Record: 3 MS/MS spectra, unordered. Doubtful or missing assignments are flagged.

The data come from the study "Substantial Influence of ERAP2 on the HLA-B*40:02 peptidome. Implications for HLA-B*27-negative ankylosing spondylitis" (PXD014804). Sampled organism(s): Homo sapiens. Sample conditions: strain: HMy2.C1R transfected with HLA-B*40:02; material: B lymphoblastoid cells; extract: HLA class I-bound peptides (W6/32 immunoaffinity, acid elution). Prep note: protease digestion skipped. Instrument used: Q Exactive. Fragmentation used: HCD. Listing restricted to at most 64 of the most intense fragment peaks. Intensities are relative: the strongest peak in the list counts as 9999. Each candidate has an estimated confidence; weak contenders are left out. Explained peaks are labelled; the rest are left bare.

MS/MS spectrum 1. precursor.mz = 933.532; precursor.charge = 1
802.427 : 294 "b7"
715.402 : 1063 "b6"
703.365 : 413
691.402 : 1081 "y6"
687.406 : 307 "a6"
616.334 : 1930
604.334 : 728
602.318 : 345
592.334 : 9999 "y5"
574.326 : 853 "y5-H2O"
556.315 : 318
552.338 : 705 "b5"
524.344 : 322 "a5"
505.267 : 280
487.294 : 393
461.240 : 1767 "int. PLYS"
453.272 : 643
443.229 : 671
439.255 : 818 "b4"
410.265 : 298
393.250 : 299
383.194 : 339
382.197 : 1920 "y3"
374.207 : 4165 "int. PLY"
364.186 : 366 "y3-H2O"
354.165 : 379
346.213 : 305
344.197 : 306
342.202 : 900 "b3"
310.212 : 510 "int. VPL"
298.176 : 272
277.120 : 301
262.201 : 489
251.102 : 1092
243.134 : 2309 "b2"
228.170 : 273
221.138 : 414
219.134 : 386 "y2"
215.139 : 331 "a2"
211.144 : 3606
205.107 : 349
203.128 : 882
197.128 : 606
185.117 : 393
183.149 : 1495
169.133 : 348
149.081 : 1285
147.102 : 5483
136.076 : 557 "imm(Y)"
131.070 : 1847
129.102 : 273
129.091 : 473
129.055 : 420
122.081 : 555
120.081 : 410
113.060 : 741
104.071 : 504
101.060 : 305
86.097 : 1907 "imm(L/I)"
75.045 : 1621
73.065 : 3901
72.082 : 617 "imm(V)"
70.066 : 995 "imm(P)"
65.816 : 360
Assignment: IEVPLYSL (98%)
Organism: Homo sapiens
Neutral mass: 932.525 Da
Residues the ladder does not order: I1-E2

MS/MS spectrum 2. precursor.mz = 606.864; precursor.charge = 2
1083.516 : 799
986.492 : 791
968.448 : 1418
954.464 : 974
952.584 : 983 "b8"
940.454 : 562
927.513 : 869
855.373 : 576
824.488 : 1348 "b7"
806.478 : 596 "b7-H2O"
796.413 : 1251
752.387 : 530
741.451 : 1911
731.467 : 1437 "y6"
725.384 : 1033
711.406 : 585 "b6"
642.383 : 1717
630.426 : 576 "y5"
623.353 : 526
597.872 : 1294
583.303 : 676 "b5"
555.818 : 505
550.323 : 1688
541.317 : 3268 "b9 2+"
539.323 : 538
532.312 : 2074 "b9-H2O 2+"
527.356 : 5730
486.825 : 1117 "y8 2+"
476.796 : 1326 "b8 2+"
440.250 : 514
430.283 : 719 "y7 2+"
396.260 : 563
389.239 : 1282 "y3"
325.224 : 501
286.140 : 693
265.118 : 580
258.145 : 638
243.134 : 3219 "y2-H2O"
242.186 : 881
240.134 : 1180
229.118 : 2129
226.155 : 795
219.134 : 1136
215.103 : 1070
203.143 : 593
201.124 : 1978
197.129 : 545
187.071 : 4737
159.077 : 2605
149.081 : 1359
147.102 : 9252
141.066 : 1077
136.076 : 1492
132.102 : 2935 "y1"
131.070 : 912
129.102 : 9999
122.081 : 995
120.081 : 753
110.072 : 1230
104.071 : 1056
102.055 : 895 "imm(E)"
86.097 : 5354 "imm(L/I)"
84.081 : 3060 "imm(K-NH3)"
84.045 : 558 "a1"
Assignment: [-17.0265]-QEIKTKIKEL (55%); or DLPKEKLKEL (45%)
The evidence is split between these peptides.
Neutral mass: 1211.713 Da

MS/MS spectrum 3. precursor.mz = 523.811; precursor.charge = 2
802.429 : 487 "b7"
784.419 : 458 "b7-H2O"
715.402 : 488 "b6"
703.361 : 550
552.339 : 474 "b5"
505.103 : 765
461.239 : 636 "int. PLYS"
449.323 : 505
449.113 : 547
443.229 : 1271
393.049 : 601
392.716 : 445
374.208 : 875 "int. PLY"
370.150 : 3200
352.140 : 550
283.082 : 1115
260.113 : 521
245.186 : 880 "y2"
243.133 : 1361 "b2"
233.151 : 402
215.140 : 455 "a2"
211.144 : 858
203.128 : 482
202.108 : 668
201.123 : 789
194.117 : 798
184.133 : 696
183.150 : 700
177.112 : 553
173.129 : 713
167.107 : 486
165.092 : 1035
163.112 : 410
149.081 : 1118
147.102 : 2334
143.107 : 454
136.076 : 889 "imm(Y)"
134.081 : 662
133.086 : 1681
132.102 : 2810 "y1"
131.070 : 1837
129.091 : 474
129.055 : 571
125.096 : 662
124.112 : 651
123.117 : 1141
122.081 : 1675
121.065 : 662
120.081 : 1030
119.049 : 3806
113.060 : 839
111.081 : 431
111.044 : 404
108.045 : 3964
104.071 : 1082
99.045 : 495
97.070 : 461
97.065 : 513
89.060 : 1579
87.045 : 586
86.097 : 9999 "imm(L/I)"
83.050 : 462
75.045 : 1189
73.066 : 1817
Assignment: IEVPLYSLL (99%)
Organism: Homo sapiens
Neutral mass: 1045.607 Da
Residues the ladder does not order: I1-E2, V3-L5